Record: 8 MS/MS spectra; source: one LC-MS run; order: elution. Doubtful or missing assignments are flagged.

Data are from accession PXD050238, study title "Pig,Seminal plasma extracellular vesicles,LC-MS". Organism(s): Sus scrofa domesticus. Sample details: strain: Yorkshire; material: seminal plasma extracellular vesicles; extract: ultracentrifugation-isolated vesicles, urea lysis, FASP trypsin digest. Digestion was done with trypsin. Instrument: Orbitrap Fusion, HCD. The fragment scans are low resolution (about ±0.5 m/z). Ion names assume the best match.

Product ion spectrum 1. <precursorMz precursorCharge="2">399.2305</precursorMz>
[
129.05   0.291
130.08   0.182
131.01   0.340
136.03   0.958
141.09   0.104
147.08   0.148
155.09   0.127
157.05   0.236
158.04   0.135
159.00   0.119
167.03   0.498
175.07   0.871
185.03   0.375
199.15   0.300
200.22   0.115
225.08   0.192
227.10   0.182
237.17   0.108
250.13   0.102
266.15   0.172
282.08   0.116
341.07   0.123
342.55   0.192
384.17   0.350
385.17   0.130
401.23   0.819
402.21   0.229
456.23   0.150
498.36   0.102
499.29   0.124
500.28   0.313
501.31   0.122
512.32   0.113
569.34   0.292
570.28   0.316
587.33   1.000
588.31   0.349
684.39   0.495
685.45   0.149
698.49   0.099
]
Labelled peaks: 175.07 [y1], 401.23 [y3], 500.28 [y4], 587.33 [y5], 684.39 [y6], 157.05 [y1-18], 569.34 [y5-18], 402.21 [y3 iso1], 501.31 [y4 iso1], 588.31 [y5 iso1], 685.45 [y6 iso1]
Peptide matches:
1. IPSVPER (very likely, 90%)
Chemical formula: C35H60N10O11
Share of listed intensity explained: 44%
Observed mass: 796.446 Da

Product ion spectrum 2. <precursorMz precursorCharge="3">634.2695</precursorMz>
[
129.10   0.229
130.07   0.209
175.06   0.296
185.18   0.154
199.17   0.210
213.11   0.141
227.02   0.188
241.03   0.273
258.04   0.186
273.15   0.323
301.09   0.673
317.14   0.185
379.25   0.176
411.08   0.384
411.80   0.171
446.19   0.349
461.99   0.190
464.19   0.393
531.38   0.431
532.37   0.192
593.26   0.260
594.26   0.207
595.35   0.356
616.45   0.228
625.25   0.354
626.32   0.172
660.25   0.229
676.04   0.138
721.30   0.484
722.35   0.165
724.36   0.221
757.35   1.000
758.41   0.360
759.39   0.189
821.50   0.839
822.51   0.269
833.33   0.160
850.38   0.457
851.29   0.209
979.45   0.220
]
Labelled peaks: 175.06 [y1], 317.14 [y3], 595.35 [y5], 724.36 [y6], 821.50 [y7], 411.08 [y7^2], 461.99 [y8^2], 301.09 [b2], 464.19 [b3], 593.26 [b4], 721.30 [b5], 850.38 [b6], 979.45 [b7], 446.19 [b3-18], 833.33 [b6-17], 273.15 [a2], 722.35 [b5 iso1], 822.51 [y7 iso1], 851.29 [b6 iso1]
Peptide matches:
1. HYYEQEETPEM[+15.9949]MAAR (toss-up, 55%)
2. HYYEQEETPEMM[+15.9949]AAR (toss-up, 40%)
Observed mass: 1899.787 Da

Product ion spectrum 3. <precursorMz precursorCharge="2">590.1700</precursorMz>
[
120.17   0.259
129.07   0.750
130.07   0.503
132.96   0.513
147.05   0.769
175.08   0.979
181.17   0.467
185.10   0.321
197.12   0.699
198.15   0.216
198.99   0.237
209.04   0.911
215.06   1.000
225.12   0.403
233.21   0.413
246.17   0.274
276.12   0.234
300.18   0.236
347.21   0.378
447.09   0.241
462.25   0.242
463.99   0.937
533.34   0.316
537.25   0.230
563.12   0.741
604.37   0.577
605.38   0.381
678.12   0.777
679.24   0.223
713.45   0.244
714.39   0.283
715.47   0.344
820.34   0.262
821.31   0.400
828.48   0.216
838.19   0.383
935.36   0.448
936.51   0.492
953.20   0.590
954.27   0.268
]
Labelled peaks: no assignments
Peptide matches: not identified
Observed mass: 1178.325 Da

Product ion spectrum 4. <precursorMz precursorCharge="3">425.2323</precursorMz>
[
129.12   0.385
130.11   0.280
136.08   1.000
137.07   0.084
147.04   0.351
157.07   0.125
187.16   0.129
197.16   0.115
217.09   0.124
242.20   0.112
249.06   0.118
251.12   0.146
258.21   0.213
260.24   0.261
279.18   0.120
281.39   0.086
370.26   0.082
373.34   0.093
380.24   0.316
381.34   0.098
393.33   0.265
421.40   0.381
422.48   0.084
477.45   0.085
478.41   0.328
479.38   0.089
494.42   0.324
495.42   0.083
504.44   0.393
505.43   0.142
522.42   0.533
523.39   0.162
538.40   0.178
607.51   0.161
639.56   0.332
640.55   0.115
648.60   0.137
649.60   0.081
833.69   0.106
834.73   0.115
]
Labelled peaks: 147.04 [y1], 260.24 [y2], 538.40 [y4], 639.56 [y5], 258.21 [b2], 421.40 [b3], 522.42 [b4], 242.20 [y2-18], 504.44 [b4-18], 393.33 [a3], 129.12 [a1 or y1-18], 136.08 [imm Y], 422.48 [b3 iso1], 505.43 [b4-18 iso1], 523.39 [b4 iso1], 640.55 [y5 iso1]
Peptide matches:
1. RTYTLTDYLK (near certain, 99%)
Chemical formula: C58H92N14O18
Share of listed intensity explained: 59%
Observed mass: 1272.675 Da

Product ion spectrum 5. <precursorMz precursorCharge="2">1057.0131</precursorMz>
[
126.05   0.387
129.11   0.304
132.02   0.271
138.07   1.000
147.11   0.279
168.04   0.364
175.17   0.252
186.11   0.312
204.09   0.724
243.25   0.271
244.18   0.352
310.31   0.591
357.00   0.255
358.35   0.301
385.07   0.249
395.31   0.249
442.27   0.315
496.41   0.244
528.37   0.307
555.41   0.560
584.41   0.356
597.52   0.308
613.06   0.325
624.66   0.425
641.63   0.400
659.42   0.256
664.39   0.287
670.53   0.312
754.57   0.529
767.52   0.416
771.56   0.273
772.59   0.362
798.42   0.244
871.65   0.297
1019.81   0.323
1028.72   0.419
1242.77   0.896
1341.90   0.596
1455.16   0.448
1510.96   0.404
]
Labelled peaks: 310.31 [y2], 555.41 [y4], 670.53 [y5], 771.56 [y6], 1028.72 [y8], 1242.77 [y10], 1341.90 [y11], 358.35 [b4], 659.42 [b7], 772.59 [b8], 871.65 [b9], 442.27 [b5-17], 528.37 [b6-18], 754.57 [b8-18]
Peptide matches:
1. GGDQTSLLVVDKETDNMYK (near certain, 99%)
Chemical formula: C89H145N23O34S
Share of listed intensity explained: 39%
Species: Sus scrofa
Observed mass: 2112.012 Da

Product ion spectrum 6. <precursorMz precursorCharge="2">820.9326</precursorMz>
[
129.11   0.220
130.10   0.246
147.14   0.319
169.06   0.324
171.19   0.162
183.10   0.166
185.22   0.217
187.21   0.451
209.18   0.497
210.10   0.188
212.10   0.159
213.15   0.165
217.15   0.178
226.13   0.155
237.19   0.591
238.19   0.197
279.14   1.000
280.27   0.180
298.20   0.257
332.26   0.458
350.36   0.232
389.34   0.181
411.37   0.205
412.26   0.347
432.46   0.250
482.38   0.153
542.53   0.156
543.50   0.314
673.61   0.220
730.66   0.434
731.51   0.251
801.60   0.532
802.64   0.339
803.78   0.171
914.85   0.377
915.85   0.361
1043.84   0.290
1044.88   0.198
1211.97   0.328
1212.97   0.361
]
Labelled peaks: 147.14 [y1], 432.46 [y4], 673.61 [y6], 730.66 [y7], 801.60 [y8], 914.85 [y9], 1043.84 [y10], 1211.97 [y12], 187.21 [b2], 542.53 [y5-18], 298.20 [b3-18], 412.26 [b5-18], 731.51 [y7 iso1], 802.64 [y8 iso1], 1044.88 [y10 iso1]
Peptide matches:
1. VSEGGPAEIAGLQIGDK (near certain, 99%)
Chemical formula: C70H117N19O26
Share of listed intensity explained: 40%
Observed mass: 1639.851 Da

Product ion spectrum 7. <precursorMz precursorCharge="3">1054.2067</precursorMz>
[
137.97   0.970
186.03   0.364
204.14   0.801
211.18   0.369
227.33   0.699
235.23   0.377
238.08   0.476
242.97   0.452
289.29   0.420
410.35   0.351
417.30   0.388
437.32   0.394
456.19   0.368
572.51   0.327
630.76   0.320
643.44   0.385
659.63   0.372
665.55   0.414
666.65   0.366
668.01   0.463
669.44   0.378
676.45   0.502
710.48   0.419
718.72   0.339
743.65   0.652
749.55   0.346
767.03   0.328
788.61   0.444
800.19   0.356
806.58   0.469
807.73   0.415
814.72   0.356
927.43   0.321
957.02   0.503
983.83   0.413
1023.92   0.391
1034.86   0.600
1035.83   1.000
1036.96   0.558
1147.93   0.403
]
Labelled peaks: no assignments
Peptide matches: unknown
Observed mass: 3159.598 Da

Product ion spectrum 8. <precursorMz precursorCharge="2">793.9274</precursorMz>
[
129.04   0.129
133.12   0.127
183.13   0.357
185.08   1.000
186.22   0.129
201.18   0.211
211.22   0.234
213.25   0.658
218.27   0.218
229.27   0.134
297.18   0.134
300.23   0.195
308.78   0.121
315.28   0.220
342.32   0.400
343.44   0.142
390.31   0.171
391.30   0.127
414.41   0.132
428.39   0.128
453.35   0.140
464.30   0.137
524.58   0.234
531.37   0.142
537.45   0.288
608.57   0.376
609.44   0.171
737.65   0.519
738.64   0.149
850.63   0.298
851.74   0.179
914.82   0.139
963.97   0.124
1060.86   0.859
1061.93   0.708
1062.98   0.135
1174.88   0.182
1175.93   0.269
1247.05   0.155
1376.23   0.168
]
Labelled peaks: no assignments
Peptide matches: not identified
Observed mass: 1585.840 Da